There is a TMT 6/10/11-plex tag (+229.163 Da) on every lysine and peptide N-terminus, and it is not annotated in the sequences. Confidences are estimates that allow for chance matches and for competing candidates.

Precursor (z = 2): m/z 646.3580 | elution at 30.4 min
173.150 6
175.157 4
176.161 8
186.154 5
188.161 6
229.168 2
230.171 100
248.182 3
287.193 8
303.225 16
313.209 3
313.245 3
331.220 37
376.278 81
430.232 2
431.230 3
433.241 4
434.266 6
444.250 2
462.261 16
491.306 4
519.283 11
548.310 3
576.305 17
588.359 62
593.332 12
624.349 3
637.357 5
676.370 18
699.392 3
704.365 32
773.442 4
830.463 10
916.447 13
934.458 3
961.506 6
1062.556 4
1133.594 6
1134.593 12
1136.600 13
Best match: TMGGQPDK
ID confidence: almost certain, 99%
PTMs: only the fixed ones
Molecular formula: C49[13C]8H96N12[15N]2O17S
Calculated mass: 1290.7008 Da
Precursor error: +0.5 ppm
Intensity explained: 80%
Bond coverage: 7 of 7
Species: Drosophila melanogaster
Stretches of unproven order: none
Ion assignments:
  376.278 y(1) +K
  491.306 y(2) +D
  588.359 y(3) +P
  773.442 y(5) +GQ
  830.463 y(6) +G
  961.506 y(7) +M
  331.220 b(1) +T
  462.261 b(2) +M
  519.283 b(3) +G
  576.305 b(4) +G
  704.365 b(5) +Q
  916.447 b(7) +PD
  699.392 y(4)-NH3
  444.250 b(2)-H2O
  303.225 a(1)
  434.266 a(2)
  548.310 a(4)
  676.370 a(5)
  637.357 precursor-H2O^2+
  230.171 whole tag

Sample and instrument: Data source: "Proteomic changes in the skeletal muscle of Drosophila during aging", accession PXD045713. Sample organism: Drosophila melanogaster. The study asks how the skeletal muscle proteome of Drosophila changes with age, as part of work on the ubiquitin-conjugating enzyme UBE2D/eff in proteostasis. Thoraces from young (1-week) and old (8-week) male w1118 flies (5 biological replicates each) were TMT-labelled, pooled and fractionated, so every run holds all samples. Recorded for this sample: run type: fraction series; strain: w1118; material: thorax (skeletal muscle), male; mixed conditions: age 1 week and 8 weeks; fraction: 15. The proteins had been digested by trypsin. The peptide ions were fragmented by HCD; the mass spectrometer was Orbitrap Fusion.